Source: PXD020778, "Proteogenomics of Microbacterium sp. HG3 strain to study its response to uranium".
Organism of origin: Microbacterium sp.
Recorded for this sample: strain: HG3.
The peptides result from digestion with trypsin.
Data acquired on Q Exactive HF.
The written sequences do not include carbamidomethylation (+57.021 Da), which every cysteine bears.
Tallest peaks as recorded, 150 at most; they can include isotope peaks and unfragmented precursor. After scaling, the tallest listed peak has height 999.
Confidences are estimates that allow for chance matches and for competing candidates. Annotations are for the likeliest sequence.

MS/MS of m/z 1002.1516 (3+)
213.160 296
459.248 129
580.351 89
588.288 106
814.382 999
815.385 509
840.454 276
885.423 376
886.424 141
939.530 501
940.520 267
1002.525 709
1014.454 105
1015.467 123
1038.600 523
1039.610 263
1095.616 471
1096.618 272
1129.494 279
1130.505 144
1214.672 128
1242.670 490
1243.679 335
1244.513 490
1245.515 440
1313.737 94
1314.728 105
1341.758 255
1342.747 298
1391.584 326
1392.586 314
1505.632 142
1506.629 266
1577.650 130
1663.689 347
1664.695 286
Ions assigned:
y3 +HFR	459.248
y4 +E	588.288
y6 +PE	814.382
y7 +A	885.423
y8 +E	1014.454
y9 +D	1129.494
y10 +D	1244.513
y11 +F	1391.584
y12 +N	1505.632
y14 +SA	1663.689
b2 +VI	213.160
b7	840.454
b8 +V	939.530
b9 +V	1038.600
b10 +G	1095.616
b11 +F	1242.670
b12 +V	1341.758
b5-NH3	580.351
y6 iso1	815.385
y7 iso1	886.424
b9 iso1	1039.610
b10 iso1	1096.618
y9 iso1	1130.505
b11 iso1	1243.679
y10 iso1	1245.515
y11 iso1	1392.586
y14 iso1	1664.695
Peptide matches:
1) VILDRNEVVGFVSANFDDEAPEEHFR (prob. 99%)
PTMs: none
Formula: C133H198N36O44
Calculated mass: 3003.4363 Da
Backbone bonds with an ion: 16 of 25
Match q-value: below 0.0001
Precursor neutral mass: 3003.433 Da
Residues the ladder does not order: V1-I2, L3-E7, S13-A14, P21-E22, H24-R26